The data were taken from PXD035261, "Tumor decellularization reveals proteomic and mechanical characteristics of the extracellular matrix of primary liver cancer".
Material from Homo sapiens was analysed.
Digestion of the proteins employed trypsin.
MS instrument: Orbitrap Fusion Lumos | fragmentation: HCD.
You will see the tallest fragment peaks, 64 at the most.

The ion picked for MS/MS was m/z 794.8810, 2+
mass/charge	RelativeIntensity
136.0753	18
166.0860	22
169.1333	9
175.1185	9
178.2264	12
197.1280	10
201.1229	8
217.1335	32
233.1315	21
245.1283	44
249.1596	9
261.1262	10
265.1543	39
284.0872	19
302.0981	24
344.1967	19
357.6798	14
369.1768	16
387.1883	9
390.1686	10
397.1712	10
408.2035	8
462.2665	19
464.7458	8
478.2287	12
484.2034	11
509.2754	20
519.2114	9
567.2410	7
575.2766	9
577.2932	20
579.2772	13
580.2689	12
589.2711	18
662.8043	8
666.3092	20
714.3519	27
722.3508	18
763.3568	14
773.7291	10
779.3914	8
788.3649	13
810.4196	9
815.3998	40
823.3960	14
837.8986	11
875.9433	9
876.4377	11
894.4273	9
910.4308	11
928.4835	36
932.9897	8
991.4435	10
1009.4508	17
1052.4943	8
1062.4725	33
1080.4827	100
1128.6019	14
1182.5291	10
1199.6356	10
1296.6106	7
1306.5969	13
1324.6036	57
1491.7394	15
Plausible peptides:
- EGDLSTKYDAPFVF, 99%
Molecular formula: C74H105N15O24
Theoretical neutral mass: 1587.7457 Da
Error: +1.1 ppm
Taxon: Homo sapiens
Observed mass: 1587.747 Da
Termini: one end was not made by the enzyme
Order taken from the database: E1-D3, L4-Y8
Labelled peaks: {"166.0860": "y1", "265.1543": "y2", "509.2754": "y4", "302.0981": "b3", "894.4273": "b8", "1009.4508": "b9", "1080.4827": "b10", "589.2711": "b11²⁺", "1324.6036": "b12", "662.8043": "b12²⁺", "579.2772": "y10-NH3²⁺", "284.0872": "b3-H2O", "397.1712": "b4-H2O", "484.2034": "b5-H2O", "991.4435": "b9-H2O", "1062.4725": "b10-H2O", "580.2689": "b11-H2O²⁺", "1306.5969": "b12-H2O", "1052.4943": "a10", "1296.6106": "a12", "201.1229": "LS internal", "217.1335": "PF-CO internal", "245.1283": "PF internal", "344.1967": "PFV internal", "478.2287": "KYDA internal", "136.0753": "imm(Y)"}